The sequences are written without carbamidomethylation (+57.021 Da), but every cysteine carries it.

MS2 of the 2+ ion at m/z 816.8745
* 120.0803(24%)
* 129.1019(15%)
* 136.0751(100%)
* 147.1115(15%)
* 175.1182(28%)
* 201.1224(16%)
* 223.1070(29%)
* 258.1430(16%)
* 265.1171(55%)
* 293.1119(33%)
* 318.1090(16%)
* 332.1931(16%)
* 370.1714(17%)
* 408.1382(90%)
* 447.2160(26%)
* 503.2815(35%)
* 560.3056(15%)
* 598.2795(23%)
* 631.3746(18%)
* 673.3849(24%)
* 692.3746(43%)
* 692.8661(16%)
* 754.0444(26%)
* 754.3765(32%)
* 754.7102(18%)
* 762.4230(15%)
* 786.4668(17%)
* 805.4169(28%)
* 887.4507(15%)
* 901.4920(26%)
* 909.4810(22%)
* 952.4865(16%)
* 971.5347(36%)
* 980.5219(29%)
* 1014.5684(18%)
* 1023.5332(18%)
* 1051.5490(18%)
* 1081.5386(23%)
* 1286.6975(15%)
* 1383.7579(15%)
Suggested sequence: no peptide assigned
Neutral mass: 1631.734 Da

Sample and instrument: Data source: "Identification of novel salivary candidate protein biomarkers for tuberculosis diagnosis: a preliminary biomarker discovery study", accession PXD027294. Biological source: Homo sapiens. Sample details: material: saliva. The proteins were cleaved with trypsin. Spectra from Q Exactive, fragmentation method HCD.